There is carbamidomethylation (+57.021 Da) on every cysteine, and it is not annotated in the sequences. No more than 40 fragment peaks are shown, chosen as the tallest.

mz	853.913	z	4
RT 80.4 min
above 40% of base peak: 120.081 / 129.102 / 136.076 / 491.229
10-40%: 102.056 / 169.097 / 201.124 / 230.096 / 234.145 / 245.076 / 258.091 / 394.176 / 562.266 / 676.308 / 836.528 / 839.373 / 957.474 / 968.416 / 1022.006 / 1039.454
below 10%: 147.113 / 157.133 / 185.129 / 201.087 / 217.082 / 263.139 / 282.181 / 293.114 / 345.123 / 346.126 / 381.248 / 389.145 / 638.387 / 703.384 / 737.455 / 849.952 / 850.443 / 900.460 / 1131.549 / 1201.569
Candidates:
1) DLKPAIVKVYDYYETDEFAIAEYNAPCSK (99%)
Monoisotopic mass: 3411.6221 Da | Backbone bonds with an ion: 14 of 28 | Protein: Alpha-2-macroglobulin (A2M, P01023) | Location: 1441-1469 | Species: Homo sapiens | Observed mass: 3411.623 Da
Labelled peaks: 102.056 -> imm. E, 120.081 -> imm. F, 129.102 -> y1-H2O, 136.076 -> imm. Y, 147.113 -> y1, 157.133 -> int AI-CO, 169.097 -> int PA, 185.129 -> int AI, 201.087 -> int AE, 201.124 -> a2, 217.082 -> int TD, 230.096 -> int PC-CO, 234.145 -> y2, 245.076 -> int DE, 258.091 -> int PC, 263.139 -> int VY, 282.181 -> int PAI, 293.114 -> int YE, 345.123 -> int PCS, 346.126 -> int ETD, 381.248 -> int PAIV, 394.176 -> y3, 491.229 -> y4, 562.266 -> y5, 638.387 -> b6, 676.308 -> y6, 703.384 -> b12 2+, 737.455 -> b7, 839.373 -> y7, 957.474 -> b16 2+, 968.416 -> y8, 1022.006 -> b17 2+, 1039.454 -> y9

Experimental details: The sample originates from Homo sapiens. Experimental condition: material: PBMC supernatant (secretome). Protease: trypsin. Note that fragmentation was by HCD.